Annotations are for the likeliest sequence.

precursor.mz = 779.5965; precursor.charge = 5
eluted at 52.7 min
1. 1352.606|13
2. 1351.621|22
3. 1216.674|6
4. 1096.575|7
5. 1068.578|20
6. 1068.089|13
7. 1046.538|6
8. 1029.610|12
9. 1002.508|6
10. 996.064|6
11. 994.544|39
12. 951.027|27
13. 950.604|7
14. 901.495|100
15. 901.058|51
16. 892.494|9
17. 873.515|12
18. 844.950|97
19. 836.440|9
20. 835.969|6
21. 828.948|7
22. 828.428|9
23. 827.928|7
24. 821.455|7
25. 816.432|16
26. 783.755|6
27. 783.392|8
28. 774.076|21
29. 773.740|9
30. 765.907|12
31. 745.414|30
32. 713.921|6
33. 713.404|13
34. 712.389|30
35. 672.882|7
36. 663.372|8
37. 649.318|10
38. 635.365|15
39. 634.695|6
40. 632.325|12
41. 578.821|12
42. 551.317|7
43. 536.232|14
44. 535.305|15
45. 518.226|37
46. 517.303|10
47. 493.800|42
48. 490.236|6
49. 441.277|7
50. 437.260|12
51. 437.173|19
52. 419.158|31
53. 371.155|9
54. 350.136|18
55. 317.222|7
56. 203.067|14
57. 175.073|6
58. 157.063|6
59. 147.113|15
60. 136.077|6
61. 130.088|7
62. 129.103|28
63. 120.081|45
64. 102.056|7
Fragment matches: 129.103 = y1-18 | 535.305 = y10^2 | 147.113 = y1 | 635.365 = y12^2 | 713.404 = y14^2 | 578.821 = y11^2 | 783.392 = b7-18 | 130.088 = y1-17 | 102.056 = a1 | 136.077 = immonium Y
Interpretation: ETTIENIAESDETLMEKYLEEGVLSPDELAAGLRK
Certainty: 0.60
Probably mixed in: SDFSVIGTWKDDIKIDAEAVK/3 at m/z 779.74, with 203.067 = b2 | 317.222 = y3 | 350.136 = b3 | 517.303 = y5 | 632.325 = y6 | 649.318 = b6 | 745.414 = y7 | 1351.621 = b12

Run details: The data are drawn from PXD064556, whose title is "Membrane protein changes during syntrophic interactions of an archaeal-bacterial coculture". Species listed for the study: Nitratidesulfovibrio vulgaris str. Hildenborough and Methanococcus maripaludis S2. Digest: trypsin. Recorded with HCD fragmentation (instrument: Orbitrap Exploris 480).